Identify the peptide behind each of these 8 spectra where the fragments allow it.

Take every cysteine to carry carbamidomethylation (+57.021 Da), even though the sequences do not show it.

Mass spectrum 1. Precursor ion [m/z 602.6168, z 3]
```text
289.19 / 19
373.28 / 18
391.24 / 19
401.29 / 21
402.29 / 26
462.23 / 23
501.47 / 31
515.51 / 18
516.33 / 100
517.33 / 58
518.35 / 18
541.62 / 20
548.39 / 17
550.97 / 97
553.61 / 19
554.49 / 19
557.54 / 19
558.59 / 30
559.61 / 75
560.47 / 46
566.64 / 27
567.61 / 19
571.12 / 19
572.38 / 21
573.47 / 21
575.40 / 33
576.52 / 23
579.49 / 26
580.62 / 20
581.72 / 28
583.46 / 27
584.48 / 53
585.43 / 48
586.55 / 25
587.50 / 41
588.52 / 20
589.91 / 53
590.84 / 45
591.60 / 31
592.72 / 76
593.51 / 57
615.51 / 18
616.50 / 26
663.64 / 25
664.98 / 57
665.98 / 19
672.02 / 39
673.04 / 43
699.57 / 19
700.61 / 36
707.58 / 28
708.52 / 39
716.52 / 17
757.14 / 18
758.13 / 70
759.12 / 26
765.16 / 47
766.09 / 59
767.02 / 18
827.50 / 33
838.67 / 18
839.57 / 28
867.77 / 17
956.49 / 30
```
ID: AGFDAIDVHM(diox)SDLLGGR
Estimated confidence: 85%
Alternative assignments: something unlisted - 15%
Calculated monoisotopic mass: 1804.8414 Da
Intensity explained: 16%
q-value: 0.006
Annotation: y_3 = 289.19, b_4 = 391.24, y_4 = 402.29, b_5 = 462.23, y_5 = 515.51, b_6 = 575.40, y_11^2 = 616.50, y_12^2 = 673.04, y_13^2 = 708.52, y_14^2 = 766.09, y_15^2 = 839.57, y_16^2 = 867.77

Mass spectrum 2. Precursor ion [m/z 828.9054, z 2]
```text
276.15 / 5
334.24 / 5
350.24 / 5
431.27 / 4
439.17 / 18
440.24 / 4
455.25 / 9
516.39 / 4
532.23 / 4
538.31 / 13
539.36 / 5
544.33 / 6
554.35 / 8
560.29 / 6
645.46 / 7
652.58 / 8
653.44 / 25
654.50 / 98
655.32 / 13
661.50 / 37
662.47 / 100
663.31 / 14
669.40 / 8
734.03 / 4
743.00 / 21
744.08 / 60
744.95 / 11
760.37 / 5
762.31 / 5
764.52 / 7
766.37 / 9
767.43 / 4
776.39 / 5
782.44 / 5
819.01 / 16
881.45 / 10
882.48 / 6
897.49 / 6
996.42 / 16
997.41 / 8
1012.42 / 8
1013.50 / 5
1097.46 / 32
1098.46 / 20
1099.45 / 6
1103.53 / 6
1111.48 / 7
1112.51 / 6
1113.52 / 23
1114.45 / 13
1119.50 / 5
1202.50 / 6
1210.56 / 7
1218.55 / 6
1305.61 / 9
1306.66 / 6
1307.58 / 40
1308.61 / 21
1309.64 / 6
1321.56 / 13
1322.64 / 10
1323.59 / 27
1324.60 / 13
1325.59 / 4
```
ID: LGYP(ox)ITDDLDVYTR
Estimated confidence: 65%
Alternative assignments: something unlisted - 35%
Annotation: y_2 = 276.15, b_3 = 334.24, y_3 = 439.17, y_3 iso1 = 440.24, a_5 = 532.23, y_4 = 538.31, y_4 iso1 = 539.36, b_5 = 560.29, y_5 or y_11-H2O^2 = 653.44, b_6 = 661.50, y_11^2 = 662.47, y_12^2 = 744.08, y_6 = 766.37, y_6 iso1 = 767.43, b_7 = 776.39, y_7 = 881.45, y_7 iso1 = 882.48, y_8 = 996.42, y_8 iso1 = 997.41, y_9 = 1097.46, y_9 iso1 = 1098.46, b_10 = 1119.50, y_10 = 1210.56, b_11 = 1218.55, y_11-H2O = 1305.61, y_11 = 1323.59, y_11 iso1 = 1324.60

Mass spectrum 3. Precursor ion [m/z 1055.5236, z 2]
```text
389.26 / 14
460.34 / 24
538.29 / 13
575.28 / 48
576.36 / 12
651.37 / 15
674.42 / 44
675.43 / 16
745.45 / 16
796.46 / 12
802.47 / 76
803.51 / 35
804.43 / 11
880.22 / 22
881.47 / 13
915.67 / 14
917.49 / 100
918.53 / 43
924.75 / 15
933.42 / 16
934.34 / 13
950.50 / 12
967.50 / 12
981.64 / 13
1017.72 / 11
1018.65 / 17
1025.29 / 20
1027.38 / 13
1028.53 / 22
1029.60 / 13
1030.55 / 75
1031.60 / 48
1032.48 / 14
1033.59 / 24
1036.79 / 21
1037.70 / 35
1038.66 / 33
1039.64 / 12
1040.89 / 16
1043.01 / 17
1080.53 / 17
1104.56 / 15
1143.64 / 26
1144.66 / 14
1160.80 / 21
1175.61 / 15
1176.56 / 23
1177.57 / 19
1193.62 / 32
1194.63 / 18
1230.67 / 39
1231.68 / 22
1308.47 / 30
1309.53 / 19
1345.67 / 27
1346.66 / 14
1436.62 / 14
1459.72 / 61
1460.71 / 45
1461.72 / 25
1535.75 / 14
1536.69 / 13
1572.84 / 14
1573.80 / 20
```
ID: FN(deam)QFINDSLLDGAVDALTR
Estimated confidence: 55%
Alternative assignments: FNQ(deam)FINDSLLDGAVDALTR - 35%
The site of the modification is ambiguous.
Annotation for the first candidate: y_3 = 389.26, y_4 = 460.34, b_4 = 538.29, y_5 = 575.28, y_5 iso1 = 576.36, b_5 = 651.37, y_6 = 674.42, y_6 iso1 = 675.43, y_7 = 745.45, y_8 = 802.47, y_8 iso1 = 803.51, y_9 = 917.49, y_9 iso1 = 918.53, y_17^2 = 924.75, b_8-NH3 = 950.50, b_8 = 967.50, y_10 = 1030.55, y_10 iso1 = 1031.60, b_9 = 1080.53, y_11 = 1143.64, y_11 iso1 = 1144.66, b_10-H2O = 1175.61, b_10-NH3 = 1176.56, b_10-NH3 iso1 = 1177.57, b_10 = 1193.62, b_10 iso1 = 1194.63, y_12 = 1230.67, y_12 iso1 = 1231.68, b_11 = 1308.47, b_11 iso1 = 1309.53, y_13 = 1345.67, y_13 iso1 = 1346.66, b_13 = 1436.62, y_14 = 1459.72, y_14 iso1 = 1460.71, b_14 = 1535.75, b_14 iso1 = 1536.69, y_15 = 1572.84

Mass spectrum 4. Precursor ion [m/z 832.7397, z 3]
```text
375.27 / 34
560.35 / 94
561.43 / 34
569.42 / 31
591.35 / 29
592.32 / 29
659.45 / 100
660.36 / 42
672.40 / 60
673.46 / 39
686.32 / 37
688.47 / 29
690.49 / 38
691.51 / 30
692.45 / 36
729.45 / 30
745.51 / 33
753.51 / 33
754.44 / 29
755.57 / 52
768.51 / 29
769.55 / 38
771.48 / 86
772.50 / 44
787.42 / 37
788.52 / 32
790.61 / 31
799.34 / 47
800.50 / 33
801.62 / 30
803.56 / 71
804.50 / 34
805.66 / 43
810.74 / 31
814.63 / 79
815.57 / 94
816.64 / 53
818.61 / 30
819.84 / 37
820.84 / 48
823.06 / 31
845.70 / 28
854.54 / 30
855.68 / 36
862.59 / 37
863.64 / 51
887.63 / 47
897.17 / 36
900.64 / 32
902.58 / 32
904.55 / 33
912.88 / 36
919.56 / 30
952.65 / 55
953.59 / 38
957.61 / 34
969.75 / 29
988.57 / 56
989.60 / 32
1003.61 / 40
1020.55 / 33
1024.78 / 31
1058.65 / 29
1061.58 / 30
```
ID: VDTGSVLVESAGETM(diox)TDIVNAVTR
Estimated confidence: 85%
Alternative assignments: something unlisted - 15%
Calculated monoisotopic mass: 2495.2061 Da
Intensity explained: 35%
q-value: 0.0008
Annotation: y_3 = 375.27, y_5 = 560.35, y_5 iso1 = 561.43, y_6 = 659.45, y_6 iso1 = 660.36, b_7 = 672.40, y_14^2 = 755.57, b_8 = 771.48, y_7 = 772.50, b_16^2 = 805.66, y_16^2 = 863.64, y_8 = 887.63, y_17^2 = 912.88, b_18^2 = 919.56, y_18^2 = 969.75, y_9 = 988.57, y_9 iso1 = 989.60, b_11 = 1058.65, b_21^2 = 1061.58

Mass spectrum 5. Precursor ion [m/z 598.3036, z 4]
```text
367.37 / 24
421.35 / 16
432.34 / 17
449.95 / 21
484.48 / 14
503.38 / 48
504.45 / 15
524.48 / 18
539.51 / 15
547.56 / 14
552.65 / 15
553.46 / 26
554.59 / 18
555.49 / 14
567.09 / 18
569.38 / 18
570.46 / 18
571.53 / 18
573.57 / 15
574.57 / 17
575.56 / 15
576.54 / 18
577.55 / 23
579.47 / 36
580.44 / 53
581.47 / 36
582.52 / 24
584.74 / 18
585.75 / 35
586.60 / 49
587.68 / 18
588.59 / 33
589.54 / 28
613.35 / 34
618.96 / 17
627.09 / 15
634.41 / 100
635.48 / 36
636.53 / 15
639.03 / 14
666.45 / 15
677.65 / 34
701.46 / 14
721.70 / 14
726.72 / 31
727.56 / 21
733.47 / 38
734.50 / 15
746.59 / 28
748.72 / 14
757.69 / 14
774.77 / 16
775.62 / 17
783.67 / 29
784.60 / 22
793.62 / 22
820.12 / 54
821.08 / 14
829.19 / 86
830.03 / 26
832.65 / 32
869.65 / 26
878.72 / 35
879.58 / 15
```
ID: RPDLMIDGPLQYDAAVMADVAK selected as M+1
Estimated confidence: 99%
Alternative assignments: n/a
Calculated monoisotopic mass: 2388.1818 Da
Intensity explained: 36%
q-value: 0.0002
Annotation: b_7^2 = 421.35, y_4 = 432.34, b_8^2 = 449.95, y_5 = 503.38, y_5 iso1 = 504.45, y_11^2 = 577.55, b_5 = 613.35, b_11^2 = 618.96, y_6 = 634.41, y_6 iso1 = 635.48, y_7 = 733.47, y_7 iso1 = 734.50, y_14^2 = 746.59, b_14^2 = 793.62, b_15^2 = 829.19, y_16^2 = 832.65, b_16^2 = 878.72

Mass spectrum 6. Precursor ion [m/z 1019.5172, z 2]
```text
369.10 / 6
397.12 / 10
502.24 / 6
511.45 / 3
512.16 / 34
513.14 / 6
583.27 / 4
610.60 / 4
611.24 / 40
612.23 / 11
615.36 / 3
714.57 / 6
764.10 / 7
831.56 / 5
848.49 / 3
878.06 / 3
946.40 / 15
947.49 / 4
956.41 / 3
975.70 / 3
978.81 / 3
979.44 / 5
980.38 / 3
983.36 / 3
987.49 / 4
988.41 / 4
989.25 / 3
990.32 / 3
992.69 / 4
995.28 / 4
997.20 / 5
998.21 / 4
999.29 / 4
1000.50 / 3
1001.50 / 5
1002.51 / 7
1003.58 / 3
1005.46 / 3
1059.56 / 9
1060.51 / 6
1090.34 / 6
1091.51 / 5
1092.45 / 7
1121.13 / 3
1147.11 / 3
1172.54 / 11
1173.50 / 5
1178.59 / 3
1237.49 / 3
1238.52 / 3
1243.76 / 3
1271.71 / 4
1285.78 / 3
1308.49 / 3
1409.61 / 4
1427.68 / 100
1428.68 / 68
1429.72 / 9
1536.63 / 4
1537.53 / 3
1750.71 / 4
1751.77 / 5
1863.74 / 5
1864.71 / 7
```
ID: AN(-nh3)DIDVPSALIDSEIDVLR
Estimated confidence: 70%
Alternative assignments: something unlisted - 30%
Annotation: a_4 = 369.10, b_4 = 397.12, y_4 = 502.24, b_5 = 512.16, b_5 iso1 = 513.14, a_6 = 583.27, b_6 = 611.24, b_6 iso1 = 612.23, y_5 = 615.36, y_16^2 = 878.06, y_8 = 946.40, y_8 iso1 = 947.49, b_10 = 979.44, b_10 iso1 = 980.38, y_9 = 1059.56, y_9 iso1 = 1060.51, b_11 = 1092.45, y_10 = 1172.54, y_10 iso1 = 1173.50, y_11 = 1243.76, y_13-H2O = 1409.61, y_13 = 1427.68, y_13 iso1 = 1428.68, b_15 = 1536.63, b_15 iso1 = 1537.53, b_17 = 1750.71, b_17 iso1 = 1751.77, b_18 = 1863.74, b_18 iso1 = 1864.71

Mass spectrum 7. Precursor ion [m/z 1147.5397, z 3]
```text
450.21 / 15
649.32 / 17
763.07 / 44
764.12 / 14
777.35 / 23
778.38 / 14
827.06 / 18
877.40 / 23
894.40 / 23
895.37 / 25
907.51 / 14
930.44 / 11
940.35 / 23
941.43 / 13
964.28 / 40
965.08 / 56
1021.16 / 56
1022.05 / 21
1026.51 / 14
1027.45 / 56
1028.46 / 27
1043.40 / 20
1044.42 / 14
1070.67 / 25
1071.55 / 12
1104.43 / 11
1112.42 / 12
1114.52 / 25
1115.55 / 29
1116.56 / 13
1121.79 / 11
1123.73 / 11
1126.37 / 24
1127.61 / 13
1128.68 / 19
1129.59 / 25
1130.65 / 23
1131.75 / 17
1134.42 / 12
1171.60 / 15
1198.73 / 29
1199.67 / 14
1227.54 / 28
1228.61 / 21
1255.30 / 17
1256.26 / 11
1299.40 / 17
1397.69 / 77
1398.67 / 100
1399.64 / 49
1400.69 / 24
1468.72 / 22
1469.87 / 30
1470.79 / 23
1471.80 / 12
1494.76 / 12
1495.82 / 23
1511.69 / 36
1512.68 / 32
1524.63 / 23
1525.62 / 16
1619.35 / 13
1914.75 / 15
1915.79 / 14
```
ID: LMNEVDDLLQQVLDCQPAESLSYQQAFQR selected as M+2
Estimated confidence: 30%
Alternative assignments: LMNEVDDLLQQVLDCQ(deam)PAESLSYQQAFQR selected as M+1 - 25%; LMNEVDDLLQQ(deam)VLDCQPAESLSYQQAFQR selected as M+1 - 20%; LMN(deam)EVDDLLQQVLDCQPAESLSYQQAFQR selected as M+1 - 10%; something unlisted - 15%
Either deamidation, or the instrument picked a heavier isotope.
Annotation for the first candidate: y_3 = 450.21, y_5 = 649.32, y_13^2 = 763.07, y_6 = 777.35, y_6 iso1 = 778.38, y_14^2 = 827.06, b_15^2 = 894.40, b_8 = 930.44, y_7 = 940.35, y_7 iso1 = 941.43, y_16^2 = 964.28, y_17^2 = 1021.16, b_9-NH3 = 1026.51, y_8 = 1027.45, y_8 iso1 = 1028.46, b_9 = 1043.40, b_9 iso1 = 1044.42, y_18^2 = 1070.67, y_19^2 = 1134.42, b_10 = 1171.60, y_20^2 = 1198.73, y_10 = 1227.54, y_10 iso1 = 1228.61, y_21^2 = 1255.30, b_12 = 1398.67, b_12 iso1 = 1399.64, b_13 = 1511.69, b_13 iso1 = 1512.68, y_13 = 1524.63, y_13 iso1 = 1525.62, b_16 = 1914.75, b_16 iso1 = 1915.79

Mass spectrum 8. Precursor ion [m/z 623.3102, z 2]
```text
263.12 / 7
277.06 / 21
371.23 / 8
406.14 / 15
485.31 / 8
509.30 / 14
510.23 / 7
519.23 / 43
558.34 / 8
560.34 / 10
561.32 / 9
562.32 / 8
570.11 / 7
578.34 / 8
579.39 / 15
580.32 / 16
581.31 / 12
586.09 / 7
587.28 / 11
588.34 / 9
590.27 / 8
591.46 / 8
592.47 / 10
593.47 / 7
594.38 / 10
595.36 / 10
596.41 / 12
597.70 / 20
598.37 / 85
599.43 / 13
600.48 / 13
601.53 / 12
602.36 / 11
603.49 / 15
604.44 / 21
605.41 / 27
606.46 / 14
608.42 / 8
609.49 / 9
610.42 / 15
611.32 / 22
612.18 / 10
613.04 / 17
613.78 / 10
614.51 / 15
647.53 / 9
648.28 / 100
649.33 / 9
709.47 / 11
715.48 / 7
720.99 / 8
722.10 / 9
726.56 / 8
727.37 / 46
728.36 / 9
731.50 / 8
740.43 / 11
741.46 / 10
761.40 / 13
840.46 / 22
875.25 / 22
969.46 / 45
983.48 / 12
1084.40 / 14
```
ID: SLGINIELEDE(me)
Estimated confidence: 85%
Alternative assignments: something unlisted - 15%
Calculated monoisotopic mass: 1244.6136 Da
Intensity explained: 50%
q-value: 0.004
Annotation: y_2 = 277.06, b_4 = 371.23, y_3 = 406.14, b_5 = 485.31, y_4 = 519.23, b_6-H2O = 580.32, b_6 = 598.37, b_6 iso1 = 599.43, parent-H2O^2 = 614.51, y_5 = 648.28, y_5 iso1 = 649.33, b_7 = 727.37, b_7 iso1 = 728.36, y_6 = 761.40, b_8 = 840.46, y_7 = 875.25, b_9 = 969.46, b_10 = 1084.40

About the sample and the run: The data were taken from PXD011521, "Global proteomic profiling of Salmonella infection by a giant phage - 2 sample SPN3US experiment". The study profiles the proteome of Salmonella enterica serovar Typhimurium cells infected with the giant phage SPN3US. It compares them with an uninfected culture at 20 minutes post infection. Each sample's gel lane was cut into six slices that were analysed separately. Protease: trypsin. For these measurements the instrument was LTQ Orbitrap Velos. MS2 resolution: low (0.5 m/z tolerance).